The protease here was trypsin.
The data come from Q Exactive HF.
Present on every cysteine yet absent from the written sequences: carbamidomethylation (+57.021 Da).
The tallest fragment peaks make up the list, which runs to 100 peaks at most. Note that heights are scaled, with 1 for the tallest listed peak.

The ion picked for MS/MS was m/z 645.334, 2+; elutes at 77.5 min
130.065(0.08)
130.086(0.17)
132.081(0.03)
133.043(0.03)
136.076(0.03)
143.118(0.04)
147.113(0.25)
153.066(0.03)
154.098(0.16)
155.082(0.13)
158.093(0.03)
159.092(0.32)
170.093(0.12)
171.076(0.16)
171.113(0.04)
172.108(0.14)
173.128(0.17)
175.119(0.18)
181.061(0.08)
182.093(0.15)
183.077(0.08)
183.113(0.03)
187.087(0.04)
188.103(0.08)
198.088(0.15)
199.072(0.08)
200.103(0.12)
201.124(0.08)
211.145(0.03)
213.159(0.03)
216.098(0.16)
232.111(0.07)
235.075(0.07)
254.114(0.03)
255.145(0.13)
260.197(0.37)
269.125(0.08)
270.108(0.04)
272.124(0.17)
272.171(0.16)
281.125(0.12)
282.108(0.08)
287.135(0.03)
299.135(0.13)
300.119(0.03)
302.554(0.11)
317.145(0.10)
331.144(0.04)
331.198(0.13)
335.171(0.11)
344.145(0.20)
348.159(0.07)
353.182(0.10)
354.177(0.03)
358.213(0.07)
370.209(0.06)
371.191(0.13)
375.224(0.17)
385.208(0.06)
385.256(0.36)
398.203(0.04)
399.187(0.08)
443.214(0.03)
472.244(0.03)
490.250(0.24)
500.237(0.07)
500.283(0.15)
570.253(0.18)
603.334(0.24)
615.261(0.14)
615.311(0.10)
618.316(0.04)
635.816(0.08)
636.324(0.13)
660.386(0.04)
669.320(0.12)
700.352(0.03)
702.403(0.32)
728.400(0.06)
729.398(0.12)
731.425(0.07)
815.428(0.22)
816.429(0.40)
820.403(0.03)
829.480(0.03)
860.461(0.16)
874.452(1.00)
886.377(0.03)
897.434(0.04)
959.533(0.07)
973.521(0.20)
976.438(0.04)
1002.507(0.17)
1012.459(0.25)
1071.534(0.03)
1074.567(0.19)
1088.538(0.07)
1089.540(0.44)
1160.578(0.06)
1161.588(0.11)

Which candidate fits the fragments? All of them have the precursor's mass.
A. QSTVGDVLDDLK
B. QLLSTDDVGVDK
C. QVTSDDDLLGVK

Choice A (QSTVGDVLDDLK). Matches (b and y ions) = 11 for A, 2 for B and 3 for C.

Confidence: confident
Peak identities: 147.113 (y1), 260.197 (y2), 375.224 (y3), 490.250 (y4), 603.334 (y5), 702.403 (y6), 874.452 (y8), 973.521 (y9), 1074.567 (y10), 216.098 (b2), 317.145 (b3), 130.086 (y1-NH3), 472.244 (y4-H2O), 198.088 (b2-H2O), 199.072 (b2-NH3), 299.135 (b3-H2O), 300.119 (b3-NH3), 398.203 (b4-H2O), 399.187 (b4-NH3), 570.253 (b6-H2O), 669.320 (b7-H2O), 897.434 (b9-H2O), 1012.459 (b10-H2O), 188.103 (a2), 636.324 (prec-H2O++), 272.124 (int(VGD)), 344.145 (int(LDD)), 371.191 (int(VGDV)), 385.208 (int(GDVL)), 443.214 (int(DVLD))